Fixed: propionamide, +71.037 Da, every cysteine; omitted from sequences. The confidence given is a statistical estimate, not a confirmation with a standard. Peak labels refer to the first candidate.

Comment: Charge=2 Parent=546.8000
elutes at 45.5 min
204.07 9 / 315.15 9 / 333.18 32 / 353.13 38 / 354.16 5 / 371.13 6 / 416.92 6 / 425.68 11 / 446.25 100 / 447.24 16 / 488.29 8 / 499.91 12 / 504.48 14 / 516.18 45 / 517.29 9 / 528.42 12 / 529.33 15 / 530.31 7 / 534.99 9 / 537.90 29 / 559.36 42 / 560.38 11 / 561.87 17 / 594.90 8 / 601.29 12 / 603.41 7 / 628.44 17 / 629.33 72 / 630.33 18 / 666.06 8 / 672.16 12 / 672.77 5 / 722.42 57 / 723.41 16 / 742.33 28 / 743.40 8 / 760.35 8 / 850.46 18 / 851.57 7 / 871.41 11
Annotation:
* 204.07 = y2 +GK
* 333.18 = y3 +E
* 446.25 = y4 +L
* 559.36 = y5 +I
* 722.42 = y6 +Y
* 850.46 = y7 +Q
* 425.68 = y7^2
* 371.13 = b3 +ELQ
* 760.35 = b6 +YIL
* 315.15 = y3-H2O
* 416.92 = y7-H2O^2
* 353.13 = b3-H2O
* 516.18 = b4-H2O
* 629.33 = b5-H2O
* 742.33 = b6-H2O
* 871.41 = b7-H2O
* 537.90 = p-H2O^2
* 447.24 = y4 isotope
* 517.29 = b4-H2O isotope
* 560.38 = y5 isotope
* 723.41 = y6 isotope
* 851.57 = y7 isotope
Top hit: ELQYILEGK [firm, 99%]
Modifications: none
Calculated mass: 1091.5863 Da
Precursor mass error: -0.8 ppm
Share of listed intensity explained: 75%
Cleavages seen: 6 of 8
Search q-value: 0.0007
Observed mass: 1091.585 Da
Order not fixed by the main ion series: E1-L2, G8-K9

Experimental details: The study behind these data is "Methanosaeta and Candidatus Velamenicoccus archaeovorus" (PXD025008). Metaproteomics of a methanogenic limonene-degrading enrichment culture containing Methanosaeta and the Omnitrophica (OP3) epibiont Candidatus Velamenicoccus archaeovorus, to study its predatory metabolism. Two replicate cultures were split by differential centrifugation into three cell fractions (10kS cells, 100S aggregates, 100S cells), each separated by SDS-PAGE into 10 gel slices. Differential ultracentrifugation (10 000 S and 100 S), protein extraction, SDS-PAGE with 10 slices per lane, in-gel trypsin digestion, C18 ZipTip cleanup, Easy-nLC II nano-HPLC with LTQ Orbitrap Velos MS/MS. Sample details: run type: fraction series; organism: Methanosaeta and Candidatus Velamenicoccus archaeovorus (enrichment culture); material: cells; medium: methanogenic medium with limonene as carbon source; extract: 10 000 S pellet (10kS cells); fraction: gel slice 10. Cleaved with trypsin. Tandem mass spectra were obtained on LTQ Orbitrap Velos by means of CID fragmentation. The fragment scans are low resolution (about ±0.5 m/z).